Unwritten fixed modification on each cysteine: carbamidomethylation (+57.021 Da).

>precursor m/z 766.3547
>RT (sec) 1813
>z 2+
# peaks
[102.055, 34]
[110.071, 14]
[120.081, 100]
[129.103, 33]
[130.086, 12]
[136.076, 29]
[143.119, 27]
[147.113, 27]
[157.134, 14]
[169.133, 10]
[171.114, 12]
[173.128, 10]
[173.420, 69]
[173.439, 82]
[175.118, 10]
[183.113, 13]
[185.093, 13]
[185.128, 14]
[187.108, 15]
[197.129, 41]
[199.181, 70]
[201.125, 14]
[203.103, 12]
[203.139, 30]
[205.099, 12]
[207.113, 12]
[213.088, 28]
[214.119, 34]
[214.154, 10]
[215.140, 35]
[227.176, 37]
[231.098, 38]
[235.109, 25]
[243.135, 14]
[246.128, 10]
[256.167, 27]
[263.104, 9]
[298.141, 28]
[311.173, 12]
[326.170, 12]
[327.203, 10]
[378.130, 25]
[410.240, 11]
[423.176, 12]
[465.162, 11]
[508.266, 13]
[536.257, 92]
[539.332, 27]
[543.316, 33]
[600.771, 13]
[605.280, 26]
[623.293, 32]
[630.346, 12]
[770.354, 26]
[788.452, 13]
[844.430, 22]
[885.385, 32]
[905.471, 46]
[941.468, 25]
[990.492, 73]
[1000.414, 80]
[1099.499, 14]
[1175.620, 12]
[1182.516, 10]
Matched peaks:
- 203.139: y2+
- 423.176: b4+
- 536.257: b5+
- 623.293: b6+
- 770.354: b7+
- 885.385: b8+
- 1000.414: b9+
- 1099.499: b10+
- 600.771: b11++
- 185.128: y2-H2O+
- 605.280: b6-H2O+
- 1182.516: b11-H2O+
- 508.266: a5+
- 378.130: int. FDD
- 465.162: int. SFDD
- 102.055: imm E
- 110.071: imm H
- 120.081: imm F
Candidate: HNGNISFDDVTEIA
ID confidence: 99%
Elemental formula: C65H98N18O25; Matched intensity: 34%; Bond coverage: 9 of 13

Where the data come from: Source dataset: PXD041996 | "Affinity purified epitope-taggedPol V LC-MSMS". The sample is from Arabidopsis thaliana. Anti-FLAG affinity purification of Pol V from T87 cells, anion exchange, filter-aided urea/IAA processing, trypsin digestion; C18 nanoLC 60 min gradient, Q Exactive data-dependent top 10 HCD. Recorded for this sample: strain: T87 cell line; material: cultured cells; genotype: stably expressing 3xFLAG-10xHis-NRPE1 and GFP; extract: anti-FLAG affinity purified Pol V complex; medium: JPL3 medium. Protein digestion was performed with trypsin. The peptide ions were fragmented by HCD; the mass spectrometer was Q Exactive.